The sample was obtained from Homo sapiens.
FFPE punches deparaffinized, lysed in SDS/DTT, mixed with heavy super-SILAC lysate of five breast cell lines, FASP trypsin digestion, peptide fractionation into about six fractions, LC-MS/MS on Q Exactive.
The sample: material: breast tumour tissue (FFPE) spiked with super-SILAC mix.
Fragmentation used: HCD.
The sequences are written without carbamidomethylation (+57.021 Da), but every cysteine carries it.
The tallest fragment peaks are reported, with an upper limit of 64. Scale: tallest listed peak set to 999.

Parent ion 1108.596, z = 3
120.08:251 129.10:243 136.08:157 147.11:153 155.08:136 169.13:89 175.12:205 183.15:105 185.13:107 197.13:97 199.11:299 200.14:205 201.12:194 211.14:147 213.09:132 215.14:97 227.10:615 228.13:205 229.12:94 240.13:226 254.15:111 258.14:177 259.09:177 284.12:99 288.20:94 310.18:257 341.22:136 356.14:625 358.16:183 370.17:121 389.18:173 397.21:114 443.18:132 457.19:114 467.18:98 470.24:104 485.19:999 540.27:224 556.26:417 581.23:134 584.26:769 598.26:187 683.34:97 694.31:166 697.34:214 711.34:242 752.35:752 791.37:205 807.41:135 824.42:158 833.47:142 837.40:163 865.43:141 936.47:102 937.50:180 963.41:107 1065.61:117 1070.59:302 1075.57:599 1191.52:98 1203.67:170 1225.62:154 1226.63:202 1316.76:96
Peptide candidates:
1) PEEEVIGTVMVPGSQNNLLLKPLLPDTEYK, probability 0.90
Calculated mass: 3322.7370 Da | Explained intensity: 76% | Bond coverage: 13 of 29 | Organism: Homo sapiens | Observed mass: 3322.766 Da | Stretches of unproven order: P1-E2, G7-V11, P12-L20, P22-L23, P25-D26, T27-E28
Marked peaks: 147.11 y(1) +K, 310.18 y(2) +Y, 540.27 y(4) +TE, 752.35 y(6) +PD, 865.43 y(7) +L, 1075.57 y(9) +PL, 1203.67 y(10) +K, 1070.59 y(19) 2+, 227.10 b(2) +PE, 356.14 b(3) +E, 485.19 b(4) +E, 584.26 b(5) +V, 697.34 b(6) +I, 129.10 y(1)-H2O, 467.18 b(4)-H2O, 837.40 b(8)-H2O, 936.47 b(9)-H2O, 199.11 a(2), 457.19 a(4), 556.26 a(5), 155.08 internal PG, 169.13 internal VP-CO, 183.15 internal PL-CO, 197.13 internal VP, 200.14 internal NL-CO, 201.12 internal TV, 211.14 internal PL, 213.09 internal PD, 228.13 internal NL, 229.12 internal EV, 240.13 internal GTV-H2O, 254.15 internal VPG, 258.14 internal GTV, 259.09 internal EE, 341.22 internal NLL, 358.16 internal EEV, 370.17 internal PGSQ, 389.18 internal GTVM, 443.18 internal PDTE, 598.26 internal PGSQNN, 136.08 Y immonium